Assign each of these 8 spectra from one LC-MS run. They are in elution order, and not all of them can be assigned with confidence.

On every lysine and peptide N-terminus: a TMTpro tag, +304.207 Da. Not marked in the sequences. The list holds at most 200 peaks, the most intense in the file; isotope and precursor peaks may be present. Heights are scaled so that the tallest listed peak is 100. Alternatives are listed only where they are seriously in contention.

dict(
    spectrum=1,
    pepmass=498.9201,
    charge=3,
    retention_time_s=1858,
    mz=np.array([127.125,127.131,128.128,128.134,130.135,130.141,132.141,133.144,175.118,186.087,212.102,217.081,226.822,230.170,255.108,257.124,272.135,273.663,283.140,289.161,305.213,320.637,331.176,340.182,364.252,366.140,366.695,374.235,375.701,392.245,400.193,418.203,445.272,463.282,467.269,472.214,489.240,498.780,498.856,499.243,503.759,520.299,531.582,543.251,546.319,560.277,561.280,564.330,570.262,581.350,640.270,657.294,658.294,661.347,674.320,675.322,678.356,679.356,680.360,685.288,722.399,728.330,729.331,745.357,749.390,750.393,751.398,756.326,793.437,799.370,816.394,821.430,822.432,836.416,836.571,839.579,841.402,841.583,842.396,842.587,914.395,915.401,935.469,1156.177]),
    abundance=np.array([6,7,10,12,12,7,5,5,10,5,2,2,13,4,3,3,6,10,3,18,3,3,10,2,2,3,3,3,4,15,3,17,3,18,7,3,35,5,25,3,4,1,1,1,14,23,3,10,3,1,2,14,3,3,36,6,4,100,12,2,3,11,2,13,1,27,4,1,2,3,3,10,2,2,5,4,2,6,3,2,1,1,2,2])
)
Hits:
#1 SATDAANAAQ(deam)NR (almost certain)
Explained intensity: 77%
Bond coverage: 11 of 11
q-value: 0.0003
Order taken from the database: none
Annotation: 127.125 is reporter | 127.131 is reporter | 128.128 is reporter | 128.134 is reporter | 130.135 is reporter | 130.141 is reporter | 132.141 is reporter | 133.144 is reporter | 175.118 is y1 | 186.087 is internal-AN | 217.081 is internal-TD | 257.124 is internal-AAN | 272.135 is y2-NH3 | 289.161 is y2 | 305.213 is tag ion | 364.252 is a1 | 392.245 is b1 | 400.193 is y3-H2O | 418.203 is y3 | 445.272 is b2-H2O | 463.282 is b2 | 472.214 is y4-NH3 | 489.240 is y4 | 543.251 is y5-NH3 | 546.319 is b3-H2O | 560.277 is y5 | 561.280 is y5+i | 564.330 is b3 | 657.294 is y6-NH3 | 658.294 is y6-NH3+i | 661.347 is b4-H2O | 674.320 is y6 | 675.322 is y6+i | 679.356 is b4 | 680.360 is b4+i | 722.399 is a5 | 728.330 is y7-NH3 | 729.331 is y7-NH3+i | 745.357 is y7 | 750.393 is b5 | 751.398 is b5+i | 793.437 is a6 | 799.370 is y8-NH3 | 816.394 is y8 | 821.430 is b6 | 822.432 is b6+i | 914.395 is y9-NH3 | 915.401 is y9-NH3+i | 935.469 is b7

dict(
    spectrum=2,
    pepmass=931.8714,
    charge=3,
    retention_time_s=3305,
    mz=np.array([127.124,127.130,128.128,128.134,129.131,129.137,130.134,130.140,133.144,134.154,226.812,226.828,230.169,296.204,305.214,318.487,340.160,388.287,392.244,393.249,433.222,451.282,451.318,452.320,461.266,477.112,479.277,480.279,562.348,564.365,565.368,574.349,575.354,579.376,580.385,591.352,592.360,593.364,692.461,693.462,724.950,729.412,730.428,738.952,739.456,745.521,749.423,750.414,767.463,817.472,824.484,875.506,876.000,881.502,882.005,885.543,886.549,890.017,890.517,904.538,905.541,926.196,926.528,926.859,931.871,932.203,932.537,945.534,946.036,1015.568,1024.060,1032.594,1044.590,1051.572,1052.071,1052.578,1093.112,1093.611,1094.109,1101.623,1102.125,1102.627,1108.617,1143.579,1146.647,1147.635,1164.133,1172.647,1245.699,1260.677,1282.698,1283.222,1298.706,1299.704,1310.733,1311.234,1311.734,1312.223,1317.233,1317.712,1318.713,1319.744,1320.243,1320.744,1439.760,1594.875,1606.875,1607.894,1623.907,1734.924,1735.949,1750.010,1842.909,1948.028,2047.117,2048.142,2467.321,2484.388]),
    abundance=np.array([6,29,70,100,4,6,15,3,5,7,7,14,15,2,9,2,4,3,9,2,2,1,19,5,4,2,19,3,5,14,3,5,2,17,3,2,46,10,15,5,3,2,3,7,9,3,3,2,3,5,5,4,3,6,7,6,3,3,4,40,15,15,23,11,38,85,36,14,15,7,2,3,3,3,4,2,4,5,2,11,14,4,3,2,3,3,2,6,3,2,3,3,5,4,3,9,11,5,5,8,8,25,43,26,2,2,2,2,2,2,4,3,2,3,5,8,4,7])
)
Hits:
#1 SSIPQNIKGNNQPDIQK (almost certain)
Explained intensity: 76%
Bond coverage: 13 of 16
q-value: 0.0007
Order taken from the database: P4-Q5, N6-I7, P13-D14
Annotation: 127.124 is reporter | 127.130 is reporter | 128.128 is reporter | 128.134 is reporter | 129.131 is reporter | 129.137 is reporter | 130.134 is reporter | 130.140 is reporter | 133.144 is reporter | 134.154 is reporter | 305.214 is tag ion | 340.160 is internal-PQN | 392.244 is b1 | 393.249 is b1+i | 451.282 is a2 | 451.318 is y1 | 452.320 is y1+i | 461.266 is b2-H2O | 479.277 is b2 | 480.279 is b2+i | 562.348 is y2-NH3 | 564.365 is a3 | 565.368 is a3+i | 574.349 is b3-H2O | 575.354 is b3-H2O+i | 579.376 is y2 | 580.385 is y2+i | 592.360 is b3 | 593.364 is b3+i | 692.461 is y3 | 693.462 is y3+i | 738.952 is b8^2 | 739.456 is b8^2+i | 767.463 is b9^2 | 817.472 is b5 | 824.484 is b10^2 | 875.506 is y10^2 | 881.502 is b11^2 | 882.005 is b11^2+i | 885.543 is internal-PQNIK | 886.549 is internal-PQNIK+i | 904.538 is y5 | 905.541 is y5+i | 926.196 is p-NH3^3 | 926.528 is p-NH3^3+i | 926.859 is p-NH3^3+2i | 931.871 is p^3 | 932.203 is p^3+i | 932.537 is p^3+2i | 945.534 is b12^2 | 946.036 is b12^2+i | 1015.568 is y6-NH3 | 1032.594 is y6 | 1044.590 is b7 | 1051.572 is b14^2 | 1052.071 is b14^2+i | 1052.578 is b14^2+2i | 1093.112 is y14-NH3^2 | 1093.611 is y14-NH3^2+i | 1094.109 is y14-NH3^2+2i | 1101.623 is y14^2 | 1102.125 is y14^2+i | 1102.627 is y14^2+2i | 1146.647 is y7 | 1260.677 is y8 | 1317.712 is y9 | 1318.713 is y9+i | 1750.010 is y10

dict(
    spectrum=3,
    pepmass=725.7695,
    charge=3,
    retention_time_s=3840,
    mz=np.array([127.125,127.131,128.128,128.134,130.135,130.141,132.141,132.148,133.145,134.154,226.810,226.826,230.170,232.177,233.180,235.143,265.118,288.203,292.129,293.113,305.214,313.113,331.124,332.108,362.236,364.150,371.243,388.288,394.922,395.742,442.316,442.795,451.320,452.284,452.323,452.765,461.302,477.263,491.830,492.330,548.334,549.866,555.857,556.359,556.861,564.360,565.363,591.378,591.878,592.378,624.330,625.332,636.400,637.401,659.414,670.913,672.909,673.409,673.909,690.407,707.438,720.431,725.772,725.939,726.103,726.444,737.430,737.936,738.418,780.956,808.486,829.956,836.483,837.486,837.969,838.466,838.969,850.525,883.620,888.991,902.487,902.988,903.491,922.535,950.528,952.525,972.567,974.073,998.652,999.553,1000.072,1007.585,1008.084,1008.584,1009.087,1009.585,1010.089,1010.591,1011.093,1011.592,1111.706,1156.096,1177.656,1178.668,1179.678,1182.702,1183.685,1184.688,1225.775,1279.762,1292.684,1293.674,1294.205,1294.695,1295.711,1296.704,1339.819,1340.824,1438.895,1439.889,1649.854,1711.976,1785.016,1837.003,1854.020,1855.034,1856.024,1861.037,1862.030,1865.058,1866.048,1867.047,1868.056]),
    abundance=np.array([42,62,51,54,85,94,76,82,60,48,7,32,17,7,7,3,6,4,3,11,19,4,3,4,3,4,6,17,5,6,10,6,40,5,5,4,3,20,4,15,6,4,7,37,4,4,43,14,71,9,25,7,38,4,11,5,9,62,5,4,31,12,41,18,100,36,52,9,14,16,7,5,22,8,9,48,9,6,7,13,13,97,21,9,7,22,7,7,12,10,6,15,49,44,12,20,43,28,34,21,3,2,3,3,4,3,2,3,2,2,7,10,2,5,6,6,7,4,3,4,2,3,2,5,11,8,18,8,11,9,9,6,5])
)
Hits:
#1 GDFIVNQVN(deam)KK (highly likely)
Explained intensity: 44%
Bond coverage: 9 of 10
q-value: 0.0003
Order taken from the database: Q7-V8
Annotation: 127.125 is reporter | 127.131 is reporter | 128.128 is reporter | 128.134 is reporter | 130.135 is reporter | 130.141 is reporter | 132.141 is reporter | 132.148 is reporter | 133.145 is reporter | 134.154 is reporter | 305.214 is tag ion | 362.236 is b1 | 442.316 is y2^2 | 451.320 is y1 | 452.323 is y1+i | 477.263 is b2 | 624.330 is b3 | 625.332 is b3+i | 725.772 is p^3 | 726.103 is p^3+i | 726.444 is p^3+2i | 808.486 is a5 | 836.483 is b5 | 837.486 is b5+i | 883.620 is y2 | 922.535 is a6 | 950.528 is b6 | 998.652 is y3 | 1177.656 is b8 | 1178.668 is b8+i | 1179.678 is b8+2i | 1225.775 is y5 | 1292.684 is b9 | 1339.819 is y6 | 1340.824 is y6+i | 1438.895 is y7 | 1439.889 is y7+i

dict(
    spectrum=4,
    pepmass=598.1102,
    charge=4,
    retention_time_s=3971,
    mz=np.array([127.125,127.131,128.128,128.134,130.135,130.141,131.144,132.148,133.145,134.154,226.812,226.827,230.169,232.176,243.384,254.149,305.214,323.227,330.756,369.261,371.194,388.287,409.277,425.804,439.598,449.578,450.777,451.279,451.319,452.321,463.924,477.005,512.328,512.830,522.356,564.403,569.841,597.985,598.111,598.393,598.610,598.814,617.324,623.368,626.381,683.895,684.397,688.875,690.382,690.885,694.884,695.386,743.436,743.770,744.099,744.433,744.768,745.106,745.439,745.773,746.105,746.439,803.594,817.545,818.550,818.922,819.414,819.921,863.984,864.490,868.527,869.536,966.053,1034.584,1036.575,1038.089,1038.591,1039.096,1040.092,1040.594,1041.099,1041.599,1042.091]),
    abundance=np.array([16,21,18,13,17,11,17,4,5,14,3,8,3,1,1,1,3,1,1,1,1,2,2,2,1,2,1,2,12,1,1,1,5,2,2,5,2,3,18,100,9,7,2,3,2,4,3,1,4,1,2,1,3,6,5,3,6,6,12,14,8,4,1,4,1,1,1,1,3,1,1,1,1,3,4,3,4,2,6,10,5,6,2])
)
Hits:
#1 KITQGDDLAPGVLK + a sodium ion in place of a proton (+21.982 Da) (site open) (highly likely)
Annotation: 127.125 is reporter | 127.131 is reporter | 128.128 is reporter | 128.134 is reporter | 130.135 is reporter | 130.141 is reporter | 131.144 is reporter | 132.148 is reporter | 133.145 is reporter | 134.154 is reporter | 254.149 is internal-PGV | 305.214 is tag ion | 369.261 is b1^2 | 409.277 is y5^2 | 425.804 is b2^2 | 451.319 is y1 | 452.321 is y1+i | 564.403 is y2 | 569.841 is y8^2 | 598.111 is p^4 | 626.381 is b6^2 | 694.884 is b7^2 | 695.386 is b7^2+i | 817.545 is y5 | 818.550 is y5+i | 863.984 is b11^2 | 864.490 is b11^2+i

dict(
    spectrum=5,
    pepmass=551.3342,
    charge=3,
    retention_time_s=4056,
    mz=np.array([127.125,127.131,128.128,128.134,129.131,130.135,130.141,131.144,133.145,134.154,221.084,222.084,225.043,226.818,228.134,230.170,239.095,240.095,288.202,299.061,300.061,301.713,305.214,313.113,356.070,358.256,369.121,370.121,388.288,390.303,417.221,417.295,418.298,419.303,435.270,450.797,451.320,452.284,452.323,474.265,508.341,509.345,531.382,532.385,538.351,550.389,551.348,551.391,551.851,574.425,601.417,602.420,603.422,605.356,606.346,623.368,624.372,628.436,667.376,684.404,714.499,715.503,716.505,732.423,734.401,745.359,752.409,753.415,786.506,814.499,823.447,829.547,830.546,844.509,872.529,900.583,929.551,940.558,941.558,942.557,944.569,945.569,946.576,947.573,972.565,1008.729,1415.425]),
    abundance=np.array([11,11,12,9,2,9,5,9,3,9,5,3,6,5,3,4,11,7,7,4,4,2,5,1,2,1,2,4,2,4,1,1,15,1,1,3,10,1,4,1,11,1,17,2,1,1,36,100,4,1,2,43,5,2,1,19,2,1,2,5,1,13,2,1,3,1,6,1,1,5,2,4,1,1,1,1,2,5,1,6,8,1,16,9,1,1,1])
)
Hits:
#1 LIAINAEN(deam)GK (almost certain)
Explained intensity: 47%
Bond coverage: 9 of 9
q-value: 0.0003
Order taken from the database: none
Annotation: 127.125 is reporter | 127.131 is reporter | 128.128 is reporter | 128.134 is reporter | 129.131 is reporter | 130.135 is reporter | 130.141 is reporter | 131.144 is reporter | 133.145 is reporter | 134.154 is reporter | 228.134 is internal-IN | 305.214 is tag ion | 390.303 is a1 | 418.298 is b1 | 419.303 is b1+i | 451.320 is y1 | 452.323 is y1+i | 508.341 is y2 | 509.345 is y2+i | 531.382 is b2 | 532.385 is b2+i | 574.425 is a3 | 602.420 is b3 | 603.422 is b3+i | 605.356 is y3-H2O | 606.346 is y3-NH3 | 623.368 is y3 | 624.372 is y3+i | 715.503 is b4 | 716.505 is b4+i | 734.401 is y4-H2O | 752.409 is y4 | 753.415 is y4+i | 823.447 is y5 | 829.547 is b5 | 830.546 is b5+i | 900.583 is b6

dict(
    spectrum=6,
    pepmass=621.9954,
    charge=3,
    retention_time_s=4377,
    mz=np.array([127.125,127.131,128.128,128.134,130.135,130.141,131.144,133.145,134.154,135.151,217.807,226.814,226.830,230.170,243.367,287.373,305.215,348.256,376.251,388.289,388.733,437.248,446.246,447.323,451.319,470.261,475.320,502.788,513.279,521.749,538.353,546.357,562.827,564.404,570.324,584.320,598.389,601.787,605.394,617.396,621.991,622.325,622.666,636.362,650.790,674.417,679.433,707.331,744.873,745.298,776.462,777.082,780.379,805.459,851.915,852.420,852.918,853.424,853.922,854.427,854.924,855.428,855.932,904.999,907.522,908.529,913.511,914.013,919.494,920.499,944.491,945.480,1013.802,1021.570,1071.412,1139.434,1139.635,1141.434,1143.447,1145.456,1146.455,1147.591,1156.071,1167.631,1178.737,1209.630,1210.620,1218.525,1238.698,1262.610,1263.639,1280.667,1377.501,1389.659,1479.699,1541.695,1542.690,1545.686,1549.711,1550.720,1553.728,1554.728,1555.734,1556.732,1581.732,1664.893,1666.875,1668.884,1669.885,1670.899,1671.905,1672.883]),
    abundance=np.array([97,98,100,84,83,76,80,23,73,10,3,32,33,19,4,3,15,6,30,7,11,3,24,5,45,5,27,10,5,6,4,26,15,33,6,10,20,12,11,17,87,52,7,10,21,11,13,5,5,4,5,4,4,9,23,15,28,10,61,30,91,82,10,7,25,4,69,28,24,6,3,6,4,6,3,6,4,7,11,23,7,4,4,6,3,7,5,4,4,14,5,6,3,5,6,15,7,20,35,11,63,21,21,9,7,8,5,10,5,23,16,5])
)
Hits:
#1 AVAAGMNPMDLK with a potassium ion in place of a proton (+37.956 Da); the site is not settled (highly likely)
Annotation: 127.125 is reporter | 127.131 is reporter | 128.128 is reporter | 128.134 is reporter | 130.135 is reporter | 130.141 is reporter | 131.144 is reporter | 133.145 is reporter | 134.154 is reporter | 135.151 is reporter | 305.215 is tag ion | 348.256 is a1 | 376.251 is b1 | 447.323 is a2 | 451.319 is y1 | 475.320 is b2 | 521.749 is y6-NH3^2 | 546.357 is b3 | 564.404 is y2 | 617.396 is b4 | 621.991 is p^3 | 622.325 is p^3+i | 674.417 is b5 | 744.873 is y11^2 | 805.459 is b6 | 919.494 is b7 | 920.499 is b7+i | 945.480 is y5 | 1147.591 is b9 | 1389.659 is y10

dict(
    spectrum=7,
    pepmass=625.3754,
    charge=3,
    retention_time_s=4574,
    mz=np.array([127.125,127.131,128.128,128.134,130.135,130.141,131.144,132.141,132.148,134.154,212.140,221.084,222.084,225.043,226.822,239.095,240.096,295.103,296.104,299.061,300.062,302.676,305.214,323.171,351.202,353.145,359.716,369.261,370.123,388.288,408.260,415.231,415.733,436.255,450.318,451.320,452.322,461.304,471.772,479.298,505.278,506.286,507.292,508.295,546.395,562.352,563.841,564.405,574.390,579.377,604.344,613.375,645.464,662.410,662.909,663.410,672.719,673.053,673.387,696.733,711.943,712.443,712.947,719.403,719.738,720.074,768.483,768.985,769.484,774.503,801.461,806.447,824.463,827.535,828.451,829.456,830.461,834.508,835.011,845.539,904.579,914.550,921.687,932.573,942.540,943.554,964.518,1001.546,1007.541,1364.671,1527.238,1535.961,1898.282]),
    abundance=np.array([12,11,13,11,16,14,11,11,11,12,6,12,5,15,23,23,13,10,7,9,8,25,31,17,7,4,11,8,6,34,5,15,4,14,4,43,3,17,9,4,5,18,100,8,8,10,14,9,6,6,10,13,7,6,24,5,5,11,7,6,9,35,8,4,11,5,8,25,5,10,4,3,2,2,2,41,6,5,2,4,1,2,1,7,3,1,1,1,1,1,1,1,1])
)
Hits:
#1 MAPPQISAE(-h2o)VLK (about even)
#2 MAPPQIS(-h2o)AEVLK (less likely)
Positional isomers that this scan does not fully resolve.
Annotation (first sequence): 127.125 is reporter | 127.131 is reporter | 128.128 is reporter | 128.134 is reporter | 130.135 is reporter | 130.141 is reporter | 131.144 is reporter | 132.141 is reporter | 132.148 is reporter | 134.154 is reporter | 305.214 is tag ion | 323.171 is internal-PPQ | 408.260 is a1 | 436.255 is b1 | 451.320 is y1 | 452.322 is y1+i | 479.298 is a2 | 507.292 is b2 | 508.295 is b2+i | 546.395 is y2-H2O | 564.405 is y2 | 604.344 is b3 | 645.464 is y3-H2O | 774.503 is y4 | 801.461 is a5 | 827.535 is y5-H2O | 829.456 is b5 | 830.461 is b5+i | 845.539 is y5 | 914.550 is a6 | 932.573 is y6 | 942.540 is b6

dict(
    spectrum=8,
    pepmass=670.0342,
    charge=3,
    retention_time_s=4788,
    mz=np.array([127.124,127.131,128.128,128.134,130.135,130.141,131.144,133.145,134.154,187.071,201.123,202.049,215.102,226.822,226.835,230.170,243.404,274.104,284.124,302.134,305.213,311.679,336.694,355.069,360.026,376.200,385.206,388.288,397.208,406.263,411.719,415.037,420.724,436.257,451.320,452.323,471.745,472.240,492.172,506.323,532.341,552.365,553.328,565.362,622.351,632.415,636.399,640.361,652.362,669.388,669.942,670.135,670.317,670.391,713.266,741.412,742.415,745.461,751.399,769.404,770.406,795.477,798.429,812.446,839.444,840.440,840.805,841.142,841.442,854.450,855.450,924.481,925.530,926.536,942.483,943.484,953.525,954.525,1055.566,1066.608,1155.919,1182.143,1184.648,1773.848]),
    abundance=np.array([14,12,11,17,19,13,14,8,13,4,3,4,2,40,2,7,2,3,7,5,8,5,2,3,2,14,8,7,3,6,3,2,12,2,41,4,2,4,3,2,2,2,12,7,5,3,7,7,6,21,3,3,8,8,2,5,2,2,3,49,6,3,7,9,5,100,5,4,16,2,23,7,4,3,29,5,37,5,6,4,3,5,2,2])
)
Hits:
#1 TFSEAIISGEW(diox)K (highly likely)
Explained intensity: 70%
Bond coverage: 10 of 11
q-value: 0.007
Order taken from the database: E10-W11
Annotation: 127.124 is reporter | 127.131 is reporter | 128.128 is reporter | 128.134 is reporter | 130.135 is reporter | 130.141 is reporter | 131.144 is reporter | 133.145 is reporter | 134.154 is reporter | 187.071 is internal-GE | 201.123 is internal-IS | 274.104 is internal-SGE | 305.213 is tag ion | 406.263 is b1 | 451.320 is y1 | 452.323 is y1+i | 471.745 is y5^2 | 492.172 is internal-SGEW(diox) | 553.328 is b2 | 622.351 is b3-H2O | 640.361 is b3 | 652.362 is y2-NH3 | 741.412 is a4 | 742.415 is a4+i | 751.399 is b4-H2O | 769.404 is b4 | 770.406 is b4+i | 798.429 is y3 | 812.446 is a5 | 840.440 is b5 | 841.442 is b5+i | 855.450 is y4 | 924.481 is y5-H2O | 925.530 is a6 | 926.536 is a6+i | 942.483 is y5 | 943.484 is y5+i | 953.525 is b6 | 954.525 is b6+i | 1055.566 is y6 | 1066.608 is b7

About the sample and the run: Protease for the digest: trypsin. Instrument used: Orbitrap Fusion Lumos.